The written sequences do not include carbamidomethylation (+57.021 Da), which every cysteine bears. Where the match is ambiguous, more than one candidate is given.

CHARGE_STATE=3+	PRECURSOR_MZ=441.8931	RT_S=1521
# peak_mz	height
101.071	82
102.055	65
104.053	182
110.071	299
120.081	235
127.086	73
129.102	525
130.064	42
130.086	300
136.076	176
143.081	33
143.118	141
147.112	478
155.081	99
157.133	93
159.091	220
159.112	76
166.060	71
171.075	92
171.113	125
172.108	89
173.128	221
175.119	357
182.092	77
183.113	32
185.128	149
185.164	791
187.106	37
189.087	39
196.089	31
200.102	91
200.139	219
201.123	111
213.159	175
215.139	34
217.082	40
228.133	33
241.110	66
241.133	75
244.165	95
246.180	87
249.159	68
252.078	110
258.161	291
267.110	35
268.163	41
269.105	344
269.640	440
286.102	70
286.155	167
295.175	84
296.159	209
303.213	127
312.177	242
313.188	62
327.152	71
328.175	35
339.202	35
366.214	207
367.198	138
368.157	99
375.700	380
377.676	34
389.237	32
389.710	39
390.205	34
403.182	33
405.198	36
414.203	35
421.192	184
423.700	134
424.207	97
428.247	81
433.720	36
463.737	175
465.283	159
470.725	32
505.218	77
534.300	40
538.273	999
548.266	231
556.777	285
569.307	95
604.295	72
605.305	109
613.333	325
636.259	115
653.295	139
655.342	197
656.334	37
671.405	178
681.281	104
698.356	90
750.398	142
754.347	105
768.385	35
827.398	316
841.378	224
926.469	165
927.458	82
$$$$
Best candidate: QALAVSTDPEHR, 0.99
Molecular formula: C55H90N18O20 | Explained intensity: 30% | Neutral mass: 1322.657 Da | Residues the ladder does not order: Q1-A2, P9-E10
Peak identities: 101.071 [a1]; 102.055 [Imm-E]; 110.071 [Imm-H]; 172.108 [a2]; 175.119 [y1]; 182.092 [b2-18]; 200.102 [b2]; 269.640 [y4^2]; 295.175 [b3-18]; 296.159 [b3-17]; 312.177 [y2]; 313.188 [b3]; 327.152 [y5^2]; 366.214 [b4-18]; 367.198 [b4-17]; 377.676 [y6^2]; 403.182 [internal VSTD]; 421.192 [y7^2]; 465.283 [b5-18]; 470.725 [y8^2]; 538.273 [y4]; 653.295 [y5]; 754.347 [y6]; 768.385 [b8-18]; 841.378 [y7]

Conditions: The sample comes from Nasonia vitripennis. Enzyme: trypsin. Instrument for these spectra: Q Exactive HF.